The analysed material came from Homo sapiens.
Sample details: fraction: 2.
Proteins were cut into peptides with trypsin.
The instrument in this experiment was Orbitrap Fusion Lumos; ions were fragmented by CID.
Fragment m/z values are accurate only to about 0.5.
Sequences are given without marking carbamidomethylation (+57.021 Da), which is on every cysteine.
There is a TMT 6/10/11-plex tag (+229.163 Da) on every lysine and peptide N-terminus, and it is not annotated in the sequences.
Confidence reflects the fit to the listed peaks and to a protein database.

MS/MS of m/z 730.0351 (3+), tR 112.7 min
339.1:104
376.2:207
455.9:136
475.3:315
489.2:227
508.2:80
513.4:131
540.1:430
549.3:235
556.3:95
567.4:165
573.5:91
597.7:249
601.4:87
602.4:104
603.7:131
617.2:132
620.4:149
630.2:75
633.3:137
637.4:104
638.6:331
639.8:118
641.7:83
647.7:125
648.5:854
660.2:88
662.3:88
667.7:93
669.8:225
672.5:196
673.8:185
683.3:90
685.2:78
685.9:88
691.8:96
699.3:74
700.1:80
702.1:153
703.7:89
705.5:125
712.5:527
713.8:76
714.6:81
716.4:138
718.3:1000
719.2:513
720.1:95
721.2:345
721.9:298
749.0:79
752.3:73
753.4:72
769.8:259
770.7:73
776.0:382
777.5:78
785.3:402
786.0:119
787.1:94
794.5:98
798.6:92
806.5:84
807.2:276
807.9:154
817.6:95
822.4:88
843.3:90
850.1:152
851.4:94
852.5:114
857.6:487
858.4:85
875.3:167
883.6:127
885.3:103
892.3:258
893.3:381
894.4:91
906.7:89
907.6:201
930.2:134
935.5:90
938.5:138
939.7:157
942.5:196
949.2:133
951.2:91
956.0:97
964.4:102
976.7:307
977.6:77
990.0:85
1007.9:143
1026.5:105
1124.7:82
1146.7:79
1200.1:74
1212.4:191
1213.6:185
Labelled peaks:
y6: 662.3
y8 +SG: 806.5
y9 +S: 893.3
y10 +A: 964.4
b10++: 648.5
b15++: 857.6
b11++ or y14++: 691.8
b5 or b14++: 807.2
y9 isotope: 894.4
Sequence: AFMDIMSAQASSGSTSVLR (confidence 0.90)
Formula: C89[13C]4H155N24[15N]O31S2
Precursor mass error: -1.5 ppm
Share of listed intensity explained: 14%
Protein: RRP12-like protein (RRP12, Q5JTH9)
Residues: 193-211
Protein's organism: Homo sapiens
Residues whose order the peaks leave open: A1-Q9, S12-G13, S14-T15, S16-R19